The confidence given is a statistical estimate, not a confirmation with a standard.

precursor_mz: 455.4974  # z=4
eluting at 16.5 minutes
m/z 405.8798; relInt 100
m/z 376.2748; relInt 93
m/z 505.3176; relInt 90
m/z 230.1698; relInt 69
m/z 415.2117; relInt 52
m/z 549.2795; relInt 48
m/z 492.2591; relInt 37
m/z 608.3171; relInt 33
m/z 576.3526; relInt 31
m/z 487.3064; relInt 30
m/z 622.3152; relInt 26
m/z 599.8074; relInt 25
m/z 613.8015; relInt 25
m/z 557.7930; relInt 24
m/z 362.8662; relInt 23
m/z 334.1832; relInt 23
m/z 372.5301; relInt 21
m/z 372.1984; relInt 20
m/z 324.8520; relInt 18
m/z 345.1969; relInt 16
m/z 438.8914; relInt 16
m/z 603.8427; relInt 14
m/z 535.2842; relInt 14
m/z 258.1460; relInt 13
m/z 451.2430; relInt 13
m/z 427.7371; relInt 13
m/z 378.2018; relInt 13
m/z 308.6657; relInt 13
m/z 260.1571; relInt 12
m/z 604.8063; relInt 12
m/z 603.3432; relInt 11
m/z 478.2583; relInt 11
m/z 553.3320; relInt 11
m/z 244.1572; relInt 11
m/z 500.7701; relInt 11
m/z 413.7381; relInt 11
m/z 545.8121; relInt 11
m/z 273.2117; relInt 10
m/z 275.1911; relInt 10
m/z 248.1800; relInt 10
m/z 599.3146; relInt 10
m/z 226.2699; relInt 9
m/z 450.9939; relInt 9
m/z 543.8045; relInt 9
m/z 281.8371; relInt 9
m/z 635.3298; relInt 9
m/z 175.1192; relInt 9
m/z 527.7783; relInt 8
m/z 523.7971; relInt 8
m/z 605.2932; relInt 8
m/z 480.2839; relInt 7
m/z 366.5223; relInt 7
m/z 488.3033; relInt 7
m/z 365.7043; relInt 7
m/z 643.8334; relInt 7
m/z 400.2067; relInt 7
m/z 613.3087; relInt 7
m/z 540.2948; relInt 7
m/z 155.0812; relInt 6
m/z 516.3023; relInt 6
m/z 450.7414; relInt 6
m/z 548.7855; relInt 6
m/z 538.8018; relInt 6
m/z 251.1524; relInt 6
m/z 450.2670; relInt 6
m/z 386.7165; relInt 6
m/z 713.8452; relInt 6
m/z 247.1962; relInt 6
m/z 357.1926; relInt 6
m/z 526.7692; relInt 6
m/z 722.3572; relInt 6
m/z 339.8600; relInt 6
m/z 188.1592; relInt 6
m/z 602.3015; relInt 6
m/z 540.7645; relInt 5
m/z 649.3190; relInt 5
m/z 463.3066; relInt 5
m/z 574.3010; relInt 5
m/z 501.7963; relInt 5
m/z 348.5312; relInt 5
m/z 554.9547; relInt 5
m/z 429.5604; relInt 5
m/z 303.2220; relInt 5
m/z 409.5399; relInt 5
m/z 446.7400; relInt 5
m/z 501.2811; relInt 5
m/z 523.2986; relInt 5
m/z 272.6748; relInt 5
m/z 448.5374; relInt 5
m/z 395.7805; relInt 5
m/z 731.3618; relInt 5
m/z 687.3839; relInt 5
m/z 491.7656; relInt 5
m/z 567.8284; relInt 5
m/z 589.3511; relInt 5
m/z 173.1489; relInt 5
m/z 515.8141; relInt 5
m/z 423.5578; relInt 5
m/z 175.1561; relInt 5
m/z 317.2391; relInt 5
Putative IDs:
1) [TMT6plex]-DRDRVENEAEK[TMT6plex] | 99%
Modifications: a TMT 6/10/11-plex tag on the N-terminus and a TMT 6/10/11-plex tag on K11
Mass error: -1.8 ppm
Matched intensity: 54%
Cleavages seen: 9 of 10
Protein match: Bromodomain-containing protein 7 (BRD7, Q9NPI1)
Residues: 93-103
Taxon: Homo sapiens
Matched peaks: 230.1698 (whole tag), 244.1572 (y2-H2O^2+), 251.1524 (b2^2+), 258.1460 (b4^3+), 308.6657 (b3^2+), 334.1832 (b6^3+), 345.1969 (b1), 372.1984 (b7^3+), 372.5301 (b7^3+ 13C), 376.2748 (y1), 378.2018 (b4-NH3^2+), 386.7165 (b4^2+), 415.2117 (b8^3+), 427.7371 (b5-NH3^2+), 438.8914 (b9^3+), 450.9939 (parent-H2O^4+), 451.2430 (parent-NH3^4+), 487.3064 (y2-H2O), 491.7656 (b6-H2O^2+), 492.2591 (y10^3+), 500.7701 (b6^2+), 505.3176 (y2), 548.7855 (b7-H2O^2+), 549.2795 (b7-NH3^2+), 557.7930 (b7^2+), 576.3526 (y3), 613.3087 (b8-H2O^2+), 613.8015 (b8-NH3^2+), 622.3152 (b8^2+), 649.3190 (b9-NH3^2+), 687.3839 (y4-H2O), 713.8452 (b10-NH3^2+), 722.3572 (b10^2+)

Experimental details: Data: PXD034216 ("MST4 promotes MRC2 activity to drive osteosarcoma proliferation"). The sample comes from Homo sapiens. Recorded for this sample: strain: SaOS-2; material: osteosarcoma cells; tmt mix: MST4 overexpression and empty vector control, three replicates each. Peptides were produced with trypsin as the protease. Instrument used: Orbitrap Fusion. Fragmentation used: HCD.